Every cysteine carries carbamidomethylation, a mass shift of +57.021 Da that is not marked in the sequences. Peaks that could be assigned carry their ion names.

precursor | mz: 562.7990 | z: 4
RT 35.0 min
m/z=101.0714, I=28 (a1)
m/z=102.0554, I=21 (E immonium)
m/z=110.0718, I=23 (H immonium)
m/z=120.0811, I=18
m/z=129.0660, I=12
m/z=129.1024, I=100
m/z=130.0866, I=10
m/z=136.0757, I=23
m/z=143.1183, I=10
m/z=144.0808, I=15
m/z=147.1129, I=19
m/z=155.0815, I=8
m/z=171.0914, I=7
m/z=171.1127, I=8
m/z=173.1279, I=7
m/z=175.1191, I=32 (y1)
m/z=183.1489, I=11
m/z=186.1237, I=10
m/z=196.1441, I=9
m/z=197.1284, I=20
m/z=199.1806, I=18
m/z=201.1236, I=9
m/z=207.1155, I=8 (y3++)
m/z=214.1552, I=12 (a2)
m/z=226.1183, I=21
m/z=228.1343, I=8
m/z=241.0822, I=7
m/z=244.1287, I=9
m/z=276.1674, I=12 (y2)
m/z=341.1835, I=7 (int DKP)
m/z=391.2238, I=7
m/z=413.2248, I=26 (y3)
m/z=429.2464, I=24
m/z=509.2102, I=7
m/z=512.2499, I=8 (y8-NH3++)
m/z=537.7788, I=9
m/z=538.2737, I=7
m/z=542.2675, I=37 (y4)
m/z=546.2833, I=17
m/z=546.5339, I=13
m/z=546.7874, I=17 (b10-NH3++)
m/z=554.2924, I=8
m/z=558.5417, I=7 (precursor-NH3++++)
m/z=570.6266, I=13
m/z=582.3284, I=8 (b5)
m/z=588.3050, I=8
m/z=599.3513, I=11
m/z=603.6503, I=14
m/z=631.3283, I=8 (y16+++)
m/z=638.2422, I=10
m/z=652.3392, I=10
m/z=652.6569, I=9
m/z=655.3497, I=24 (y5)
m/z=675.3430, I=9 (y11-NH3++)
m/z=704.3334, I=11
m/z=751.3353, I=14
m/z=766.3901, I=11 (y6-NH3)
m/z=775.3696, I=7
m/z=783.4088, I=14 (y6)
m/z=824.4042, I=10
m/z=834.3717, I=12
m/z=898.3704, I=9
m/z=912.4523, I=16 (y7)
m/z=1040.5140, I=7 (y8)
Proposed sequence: QLDKPDKGLNVQEQLEHTR
Match confidence: very high, 99%
Other candidates: none
Monoisotopic mass: 2247.1608 Da
Explained intensity: 36%
Cleavages seen: 10 of 18
Source protein: Chromodomain-helicase-DNA-binding protein 2 (CHD2, O14647)
Species: Homo sapiens
Measured neutral mass: 2247.167 Da

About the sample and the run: The sample originates from Homo sapiens. The sample: material: peripheral blood mononuclear cells; treatment: untreated control; extract: nuclear proteins; method: Q Exactive LC-MS/MS. Proteolysis was carried out with trypsin. Fragment ions were generated by HCD.